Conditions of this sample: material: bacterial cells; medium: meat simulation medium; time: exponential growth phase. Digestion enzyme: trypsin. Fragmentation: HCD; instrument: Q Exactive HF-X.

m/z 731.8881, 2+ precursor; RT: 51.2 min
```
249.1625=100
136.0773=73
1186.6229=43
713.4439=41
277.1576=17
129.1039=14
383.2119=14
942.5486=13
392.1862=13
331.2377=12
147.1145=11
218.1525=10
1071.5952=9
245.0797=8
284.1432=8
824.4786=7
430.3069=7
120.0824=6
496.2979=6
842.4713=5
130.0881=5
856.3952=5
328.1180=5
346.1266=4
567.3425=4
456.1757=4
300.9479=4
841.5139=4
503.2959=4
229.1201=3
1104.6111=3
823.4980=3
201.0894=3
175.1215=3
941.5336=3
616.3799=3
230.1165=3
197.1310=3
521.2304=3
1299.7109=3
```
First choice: YIDETQPWVLAK (0.90)
Formula: C69H103N15O20
Calculated mass: 1461.7504 Da
Error: +7.7 ppm
Explained intensity: 88%
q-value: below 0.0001
Observed mass: 1461.762 Da
Order taken from the database: T5-Q6, P7-W8
Interpreted peaks:
249.1625,a2
136.0773,imm(Y)
1186.6229,y10
713.4439,y6
277.1576,b2
129.1039,y1-18
383.2119,int. PWV
942.5486,y8
392.1862,b3
331.2377,y3
147.1145,y1
218.1525,y2
1071.5952,y9
245.0797,int. DE
284.1432,int. PW
824.4786,y7-17
430.3069,y4
496.2979,int. PWVL
130.0881,y1-17
328.1180,int. DET-18
346.1266,int. DET
229.1201,int. ID
230.1165,int. TQ
521.2304,b4
1299.7109,y11